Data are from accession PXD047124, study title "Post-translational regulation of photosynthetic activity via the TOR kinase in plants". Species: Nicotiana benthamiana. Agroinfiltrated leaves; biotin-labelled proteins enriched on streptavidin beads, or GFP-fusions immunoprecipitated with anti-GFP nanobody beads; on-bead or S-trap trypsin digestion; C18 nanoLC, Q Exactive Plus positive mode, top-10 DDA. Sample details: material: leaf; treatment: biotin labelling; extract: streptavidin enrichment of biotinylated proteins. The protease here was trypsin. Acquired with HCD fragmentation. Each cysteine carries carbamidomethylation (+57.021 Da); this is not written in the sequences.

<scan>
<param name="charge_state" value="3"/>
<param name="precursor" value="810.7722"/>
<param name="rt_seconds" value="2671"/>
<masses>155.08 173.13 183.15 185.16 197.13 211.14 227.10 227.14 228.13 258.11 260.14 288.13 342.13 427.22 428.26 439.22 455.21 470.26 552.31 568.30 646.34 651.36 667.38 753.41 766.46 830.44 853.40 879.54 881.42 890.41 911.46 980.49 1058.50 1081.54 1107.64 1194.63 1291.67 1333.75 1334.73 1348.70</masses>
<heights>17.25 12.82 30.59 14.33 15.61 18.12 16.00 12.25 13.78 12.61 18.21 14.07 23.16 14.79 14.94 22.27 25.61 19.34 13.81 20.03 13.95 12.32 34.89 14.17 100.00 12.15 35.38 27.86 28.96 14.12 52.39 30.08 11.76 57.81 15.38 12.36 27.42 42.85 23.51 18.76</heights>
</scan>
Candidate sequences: {"IVQEITSPLTGPITVDDVIYEK": 0.99}
Modified residues: none
Chemical formula: C110H180N24O37
Monoisotopic mass: 2429.2941 Da
Mass error: +0.3 ppm
Explained intensity: 31%
Bonds covered: 10 of 21
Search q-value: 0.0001
Ion assignments:
mz,ion
185.16,a2
439.22,y3
470.26,b4
552.31,y4
646.34,y11^2
753.41,b7-18
830.44,y15^2
881.42,y7
980.49,y8
1081.54,y9
1194.63,y10
1291.67,y11
1348.70,y12
Probable co-eluting peptide: TWPEDILPLQPVGR (2+), giving b2 288.13, y4 428.26, y7 766.46, y8 879.54, y12 1333.75